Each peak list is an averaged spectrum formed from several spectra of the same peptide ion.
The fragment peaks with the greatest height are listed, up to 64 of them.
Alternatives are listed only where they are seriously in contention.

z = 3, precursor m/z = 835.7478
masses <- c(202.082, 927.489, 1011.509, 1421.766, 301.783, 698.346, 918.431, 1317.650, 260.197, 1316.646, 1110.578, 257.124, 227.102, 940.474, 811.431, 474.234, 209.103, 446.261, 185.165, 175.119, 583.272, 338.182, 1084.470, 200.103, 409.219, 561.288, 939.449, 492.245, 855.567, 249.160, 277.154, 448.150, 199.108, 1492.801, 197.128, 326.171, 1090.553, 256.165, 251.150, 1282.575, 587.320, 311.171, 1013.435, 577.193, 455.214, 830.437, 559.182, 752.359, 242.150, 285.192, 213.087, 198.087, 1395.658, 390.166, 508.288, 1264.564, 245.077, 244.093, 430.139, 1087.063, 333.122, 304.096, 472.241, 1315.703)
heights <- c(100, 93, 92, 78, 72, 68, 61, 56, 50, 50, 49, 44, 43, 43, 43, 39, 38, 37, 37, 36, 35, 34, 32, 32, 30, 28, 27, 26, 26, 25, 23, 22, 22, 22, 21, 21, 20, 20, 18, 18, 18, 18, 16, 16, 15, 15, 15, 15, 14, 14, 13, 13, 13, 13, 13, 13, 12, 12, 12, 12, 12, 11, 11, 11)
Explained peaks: 199.11 = int(PT); 202.08 = b3; 209.10 = int(HA); 245.08 = int(DE); 251.15 = int(LH); 260.20 = y2; 304.10 = int(GMD); 333.12 = b4; 338.18 = int(SLH); 409.22 = int(SLHA); 430.14 = b5-18; 446.26 = y4; 448.15 = b5; 559.18 = b6-18; 561.29 = y5; 577.19 = b6; 698.35 = y6; 811.43 = y7; 940.47 = y8; 1011.51 = y9; 1013.44 = b10; 1084.47 = b11; 1087.06 = y20(2+); 1110.58 = y10; 1264.56 = b13-18; 1282.58 = b13; 1395.66 = b14; 1421.77 = y13; 1492.80 = y14
Sequence: SGGMDEVSLHAPTIVAELHDGEIK, 99%
Molecular formula: C107H173N29O38S
Calculated mass: 2504.2217 Da
Intensity explained: 49%

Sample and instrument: Sample species: Escherichia coli. Ions fragmented via HCD.